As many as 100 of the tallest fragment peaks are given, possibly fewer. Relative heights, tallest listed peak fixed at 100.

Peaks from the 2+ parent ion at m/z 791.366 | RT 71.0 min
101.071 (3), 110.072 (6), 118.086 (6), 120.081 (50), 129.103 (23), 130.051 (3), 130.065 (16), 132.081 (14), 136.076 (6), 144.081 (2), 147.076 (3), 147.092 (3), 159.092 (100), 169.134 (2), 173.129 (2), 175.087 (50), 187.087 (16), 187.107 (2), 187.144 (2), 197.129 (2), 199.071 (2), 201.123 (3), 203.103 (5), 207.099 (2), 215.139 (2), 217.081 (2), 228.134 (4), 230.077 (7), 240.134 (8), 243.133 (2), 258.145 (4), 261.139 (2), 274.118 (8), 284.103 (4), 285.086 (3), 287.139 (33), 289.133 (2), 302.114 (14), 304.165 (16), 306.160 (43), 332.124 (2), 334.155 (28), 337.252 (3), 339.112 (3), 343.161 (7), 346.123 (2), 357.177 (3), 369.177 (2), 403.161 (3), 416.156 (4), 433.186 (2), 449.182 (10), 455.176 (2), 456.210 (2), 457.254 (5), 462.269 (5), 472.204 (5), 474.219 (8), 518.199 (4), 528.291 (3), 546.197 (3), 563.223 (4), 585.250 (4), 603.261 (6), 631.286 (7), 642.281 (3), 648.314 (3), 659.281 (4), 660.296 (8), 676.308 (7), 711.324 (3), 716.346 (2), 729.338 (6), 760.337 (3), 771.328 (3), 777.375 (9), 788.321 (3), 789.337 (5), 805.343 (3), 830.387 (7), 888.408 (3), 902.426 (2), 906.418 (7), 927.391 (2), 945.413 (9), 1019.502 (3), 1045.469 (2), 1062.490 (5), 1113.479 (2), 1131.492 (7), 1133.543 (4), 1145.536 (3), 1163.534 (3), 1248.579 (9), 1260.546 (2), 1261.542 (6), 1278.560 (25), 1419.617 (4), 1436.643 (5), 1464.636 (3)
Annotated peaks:
ion	m/z
W immonium	159.092
F immonium	120.081
a_2+	306.160
b_2+	334.155
b_10+	1278.560
y_2+	304.165
WD internal	302.114
b_3+	449.182
y_6+	777.375
y_10+	1248.579
KETD internal	474.219
EK-H2O internal	240.134
WD-CO internal	274.118
y_7+	906.418
b_5+	676.308
DNL internal	343.161
DN internal	230.077
y_1+	118.086
b_10-NH3+	1261.542
DNLE internal	472.204
a_11+	1436.643
b_8+	1062.490
y_9+	1133.543
b_4+	563.223
NL internal	228.134
EK internal	258.145
WDN internal	416.156
b_5-NH3+	659.281
b_9+	1163.534
y_8+	1019.502
b_6+	805.343
y_7-H2O+	888.408
a_5+	648.314
b_6-NH3+	788.321
b_4-NH3+	546.197
b_11+	1464.636
NLE internal	357.177
TDW internal	403.161
LE internal	243.133
TD internal	217.081
b_10-H2O+	1260.546
b_8-NH3+	1045.469
TD-H2O internal	199.071
ETD internal	346.123
LE-CO internal	215.139
First choice: FWDNLEKETDWV
Confidence: 99%
Elemental formula: C74H100N16O23; Matched intensity: 58%; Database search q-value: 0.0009; Protein: Apolipoprotein A-I (Apoa1, Q00623); Protein positions: 94-105; Precursor neutral mass: 1580.717 Da

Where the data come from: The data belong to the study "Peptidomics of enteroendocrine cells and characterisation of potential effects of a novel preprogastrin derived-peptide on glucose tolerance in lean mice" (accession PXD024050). Sample source (organism): Mus musculus. These peptides were analyzed without prior protease digestion. Recorded on Q Exactive.